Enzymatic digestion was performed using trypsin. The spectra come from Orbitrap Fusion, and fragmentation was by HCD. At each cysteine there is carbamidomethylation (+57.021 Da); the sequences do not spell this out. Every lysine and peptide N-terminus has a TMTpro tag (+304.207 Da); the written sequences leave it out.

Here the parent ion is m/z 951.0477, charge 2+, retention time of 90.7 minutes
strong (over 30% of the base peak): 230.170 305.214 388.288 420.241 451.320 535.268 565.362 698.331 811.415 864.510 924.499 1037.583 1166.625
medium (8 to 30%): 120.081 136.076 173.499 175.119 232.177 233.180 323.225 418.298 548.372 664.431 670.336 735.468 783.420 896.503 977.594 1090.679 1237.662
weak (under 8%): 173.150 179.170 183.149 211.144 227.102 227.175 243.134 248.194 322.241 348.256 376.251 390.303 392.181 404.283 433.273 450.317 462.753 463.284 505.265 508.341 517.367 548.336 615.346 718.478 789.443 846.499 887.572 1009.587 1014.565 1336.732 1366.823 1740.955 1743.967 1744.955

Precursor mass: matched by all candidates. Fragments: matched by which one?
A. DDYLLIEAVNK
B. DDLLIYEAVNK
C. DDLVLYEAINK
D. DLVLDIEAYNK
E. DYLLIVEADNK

A, which is DDYLLIEAVNK. Tally of matched b and y ions: 17 for A, 12 for B, 6 for C, 4 for D and 4 for E.

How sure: secure
Peaks accounted for:
451.320  y1
565.362  y2
664.431  y3
735.468  y4
864.510  y5
977.594  y6
1090.679  y7
1366.823  y9
420.241  b1
535.268  b2
698.331  b3
811.415  b4
924.499  b5
1037.583  b6
1166.625  b7
1237.662  b8
1336.732  b9
548.336  y2-NH3
846.499  y5-H2O
670.336  a3
783.420  a4
896.503  a5
1009.587  a6
227.175  internal LL
243.134  internal IE
392.181  internal DYL
505.265  internal DYLL
136.076  Y immonium
305.214  whole tag